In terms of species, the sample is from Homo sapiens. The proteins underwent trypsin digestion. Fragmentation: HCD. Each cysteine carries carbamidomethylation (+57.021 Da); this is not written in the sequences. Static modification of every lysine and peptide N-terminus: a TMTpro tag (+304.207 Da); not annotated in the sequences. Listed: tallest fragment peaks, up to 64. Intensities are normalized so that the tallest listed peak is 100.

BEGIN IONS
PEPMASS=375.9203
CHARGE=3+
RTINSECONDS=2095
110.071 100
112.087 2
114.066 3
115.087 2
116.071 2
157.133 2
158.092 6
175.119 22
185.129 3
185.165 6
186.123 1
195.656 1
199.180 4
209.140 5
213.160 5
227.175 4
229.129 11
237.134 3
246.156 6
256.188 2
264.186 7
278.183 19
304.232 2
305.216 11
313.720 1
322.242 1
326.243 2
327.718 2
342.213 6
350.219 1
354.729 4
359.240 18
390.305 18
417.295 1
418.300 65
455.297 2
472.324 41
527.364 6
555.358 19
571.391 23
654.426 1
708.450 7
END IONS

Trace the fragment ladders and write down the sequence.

A precursor at m/z 375.9203 with charge 3+ means a neutral mass of 1124.739 Da.

y ladder (C-terminus first), start = water + proton (19.018):
y1 175.119: +156.101 = R
y2 246.156: +71.037 = A
y3 359.240: +113.084 = L/I
y4 472.324: +113.084 = L/I
y5 571.391: +99.067 = V
y6 708.450: +137.059 = H
Remaining mass between the last y ion and MH+: 417.30 = L/I with the terminal +304.21

From a start of one proton (1.007), the b ions read from the N-terminal end:
b1 418.300: +417.293 = L/I with the terminal +304.21
b2 555.358: +137.058 = H
b3 654.426: +99.068 = V

We match the spectrum to IHVILAR, calculated mass 1124.735 Da. The steps do not tell L from I, so the letters chosen there are not shown by the ladders.

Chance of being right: 99%
Ions assigned: 110.071 [imm. H] | 112.087 [imm. R-NH3] | 157.133 [internal LA-CO] | 158.092 [y1-NH3] | 175.119 [y1] | 185.129 [internal LA] | 185.165 [internal VI-CO] | 199.180 [internal IL-CO] | 209.140 [internal HV-CO] | 213.160 [internal VI] | 227.175 [internal IL] | 229.129 [y2-NH3] | 237.134 [internal HV] | 246.156 [y2] | 278.183 [b2^2] | 305.216 [whole tag] | 326.243 [internal VIL] | 327.718 [b3^2] | 342.213 [y3-NH3] | 350.219 [internal HVI] | 354.729 [y6^2] | 359.240 [y3] | 390.305 [a1] | 418.300 [b1] | 455.297 [y4-NH3] | 472.324 [y4] | 527.364 [a2] | 555.358 [b2] | 571.391 [y5] | 654.426 [b3] | 708.450 [y6]